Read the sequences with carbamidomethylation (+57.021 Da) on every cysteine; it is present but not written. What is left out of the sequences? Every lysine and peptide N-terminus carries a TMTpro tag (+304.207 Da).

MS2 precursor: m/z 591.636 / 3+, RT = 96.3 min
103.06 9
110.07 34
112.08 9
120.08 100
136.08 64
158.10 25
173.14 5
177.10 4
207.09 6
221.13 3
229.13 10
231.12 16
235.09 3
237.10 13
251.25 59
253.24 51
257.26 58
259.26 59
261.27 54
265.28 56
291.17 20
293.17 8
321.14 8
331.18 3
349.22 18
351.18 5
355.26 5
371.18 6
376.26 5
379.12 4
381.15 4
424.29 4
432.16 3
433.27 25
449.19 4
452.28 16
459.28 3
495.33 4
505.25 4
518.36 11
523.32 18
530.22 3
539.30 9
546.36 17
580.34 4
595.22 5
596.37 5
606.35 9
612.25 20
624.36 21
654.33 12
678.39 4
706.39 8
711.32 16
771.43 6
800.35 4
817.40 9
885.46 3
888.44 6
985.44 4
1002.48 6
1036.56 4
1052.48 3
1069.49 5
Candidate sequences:
  FATFNAYDNHLR	0.99
Modified residues: only the fixed ones
Chemical formula: C75[13C]7H118N20[15N]2O22
Monoisotopic mass: 1771.8967 Da
Backbone bonds with an ion: 8 of 11
Explained peaks:
m/z 110.07: imm(H)
m/z 120.08: imm(F)
m/z 136.08: imm(Y)
m/z 158.10: y1-NH3
m/z 424.29: a1
m/z 452.28: b1
m/z 495.33: a2
m/z 523.32: b2
m/z 539.30: y4
m/z 596.37: a3
m/z 606.35: b3-H2O
m/z 624.36: b3
m/z 654.33: y5
m/z 771.43: b4
m/z 817.40: y6
m/z 888.44: y7
m/z 985.44: y8-NH3
m/z 1002.48: y8

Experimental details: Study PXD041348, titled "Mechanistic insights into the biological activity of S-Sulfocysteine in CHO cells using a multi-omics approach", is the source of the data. The specimen is from Cricetulus griseus. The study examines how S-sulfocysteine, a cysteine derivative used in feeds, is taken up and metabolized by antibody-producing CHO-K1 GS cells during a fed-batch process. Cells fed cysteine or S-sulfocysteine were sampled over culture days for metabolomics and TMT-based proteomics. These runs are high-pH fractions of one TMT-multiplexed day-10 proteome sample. Sample details: run type: fraction series; strain: CHO-K1 GS; material: cells; extract: tryptic peptides, high pH reversed-phase fraction; fraction: fraction 3. Cleaved with trypsin. Measurements were performed with timsTOF Pro as the instrument.